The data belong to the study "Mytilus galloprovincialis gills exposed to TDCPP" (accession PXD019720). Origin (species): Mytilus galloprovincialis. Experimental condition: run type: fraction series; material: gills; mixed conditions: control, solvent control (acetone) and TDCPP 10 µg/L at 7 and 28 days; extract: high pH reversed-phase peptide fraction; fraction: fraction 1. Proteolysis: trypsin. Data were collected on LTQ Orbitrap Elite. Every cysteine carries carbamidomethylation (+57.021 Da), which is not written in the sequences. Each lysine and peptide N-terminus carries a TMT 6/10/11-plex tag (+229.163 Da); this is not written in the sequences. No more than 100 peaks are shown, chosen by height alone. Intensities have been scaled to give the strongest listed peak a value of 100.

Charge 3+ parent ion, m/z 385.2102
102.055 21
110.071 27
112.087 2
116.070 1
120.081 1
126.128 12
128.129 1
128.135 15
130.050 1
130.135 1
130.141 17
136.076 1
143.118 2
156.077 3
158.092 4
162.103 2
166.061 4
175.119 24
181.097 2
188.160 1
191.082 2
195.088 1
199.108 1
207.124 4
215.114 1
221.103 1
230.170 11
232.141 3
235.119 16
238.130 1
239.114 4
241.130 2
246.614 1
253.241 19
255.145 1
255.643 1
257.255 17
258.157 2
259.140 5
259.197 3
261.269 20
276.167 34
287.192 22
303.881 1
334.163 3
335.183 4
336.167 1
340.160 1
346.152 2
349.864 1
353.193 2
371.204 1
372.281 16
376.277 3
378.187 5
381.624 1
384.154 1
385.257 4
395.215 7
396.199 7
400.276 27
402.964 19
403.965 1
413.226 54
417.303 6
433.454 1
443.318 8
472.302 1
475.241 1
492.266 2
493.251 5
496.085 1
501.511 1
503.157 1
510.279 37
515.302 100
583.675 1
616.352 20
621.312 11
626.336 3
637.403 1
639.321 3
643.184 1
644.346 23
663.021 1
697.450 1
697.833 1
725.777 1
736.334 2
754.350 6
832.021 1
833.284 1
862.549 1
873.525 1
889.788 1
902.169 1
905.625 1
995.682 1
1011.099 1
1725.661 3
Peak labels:
ion	m/z
y_1	175.12
y_2	276.17
y_3	413.23
y_4	510.28
y_4(2+)	255.64
y_5	639.32
y_6	754.35
b_1	287.19
b_2	400.28
b_3	515.30
b_4	644.35
y_1-NH3	158.09
y_2-H2O	258.16
y_2-NH3	259.14
y_3-H2O	395.22
y_3-NH3	396.20
y_4-H2O	492.27
y_4-NH3	493.25
y_5-H2O	621.31
y_6-H2O	736.33
b_4-H2O	626.34
a_1	259.20
a_2	372.28
a_4	616.35
int PH-CO	207.12
int HT-H2O	221.10
int PH	235.12
int HT	239.11
int PHT	336.17
E immonium	102.06
H immonium	110.07
R-NH3 immonium	112.09
tag ion	230.17
reporter	126.13
reporter	128.13
reporter	128.14
reporter	130.14
reporter	130.14
Peptide call: GLDEPHTR 0.99
Modifications: only the fixed ones
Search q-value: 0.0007
From protein: Ig-like domain-containing protein (MGAL_10B006191, A0A8B6BVF8)
Measured neutral mass: 1152.609 Da